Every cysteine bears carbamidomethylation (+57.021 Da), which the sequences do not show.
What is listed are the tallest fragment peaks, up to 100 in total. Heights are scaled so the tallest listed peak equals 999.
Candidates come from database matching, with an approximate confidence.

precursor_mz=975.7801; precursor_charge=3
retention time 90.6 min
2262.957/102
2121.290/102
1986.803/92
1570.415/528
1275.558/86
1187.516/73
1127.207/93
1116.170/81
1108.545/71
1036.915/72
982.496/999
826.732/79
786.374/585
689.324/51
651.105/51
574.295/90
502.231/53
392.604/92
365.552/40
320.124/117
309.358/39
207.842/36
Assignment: DGFLSLMGEDLNM[Oxidation]FEDIPVPDNEVGR
Estimated probability: 40%
Close rivals: DGFLSLM[Oxidation]GEDLNMFEDIPVPDNEVGR [20%]
Observed mass: 2924.318 Da
Annotated peaks (top candidate): {"y9": 982.50, "y7": 786.37, "b3": 320.12, "y5": 574.30, "b12-NH3": 1275.56, "b5-H2O": 502.23, "y6": 689.32}

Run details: Organism of origin: Schistosoma mansoni. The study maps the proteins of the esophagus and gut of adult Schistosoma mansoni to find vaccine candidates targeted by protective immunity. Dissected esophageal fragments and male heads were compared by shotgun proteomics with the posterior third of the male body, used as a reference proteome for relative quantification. Recorded for this sample: material: esophageal fragment; time: adult, 45 days after mouse infection. Protease used: trypsin.